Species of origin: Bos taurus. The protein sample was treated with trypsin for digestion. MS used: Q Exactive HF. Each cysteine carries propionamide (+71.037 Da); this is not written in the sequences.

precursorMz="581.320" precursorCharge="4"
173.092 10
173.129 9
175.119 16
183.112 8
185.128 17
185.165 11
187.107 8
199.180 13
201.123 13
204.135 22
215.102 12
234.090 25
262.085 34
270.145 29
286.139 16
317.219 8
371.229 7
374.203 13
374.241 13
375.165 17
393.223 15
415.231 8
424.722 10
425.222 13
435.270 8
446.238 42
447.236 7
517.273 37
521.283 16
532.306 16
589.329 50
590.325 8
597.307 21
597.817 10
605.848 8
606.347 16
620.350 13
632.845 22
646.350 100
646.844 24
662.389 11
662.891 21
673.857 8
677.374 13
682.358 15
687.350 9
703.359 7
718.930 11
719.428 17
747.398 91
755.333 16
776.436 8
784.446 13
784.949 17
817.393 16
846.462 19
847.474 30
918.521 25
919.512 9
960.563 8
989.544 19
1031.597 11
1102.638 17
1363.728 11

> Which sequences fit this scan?
SCLAAGLLQHQVAIVTGGGTGIGK
Confidence: 0.99

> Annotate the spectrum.
- y2, 204.135
- y3, 317.219
- y4, 374.241
- y6, 532.306
- y7, 589.329
- y8, 646.350
- y9, 747.398
- y9^2+, 374.203
- y10, 846.462
- b2, 262.085
- b3, 375.165
- b7, 687.350
- b11^2+, 597.307
- b12^2+, 646.844
- b13, 1363.728
- b13^2+, 682.358
- y2-17, 187.107
- y10-17^2+, 415.231
- y14-18^2+, 620.350
- b13-17^2+, 673.857
- a2, 234.090
- internal VT-28, 173.129
- internal VT-18, 183.112
- internal LA, 185.128
- internal VT, 201.123
- internal IVTG, 371.229

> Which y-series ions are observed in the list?
y2, y3, y4, y6, y7, y8, y9 and y10.

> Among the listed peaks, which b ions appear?
b2, b3, b7, b11, b12 and b13.

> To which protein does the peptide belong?
Peroxisomal trans-2-enoyl-CoA reductase (PECR, A0AAA9TJG9), residues 11 to 34.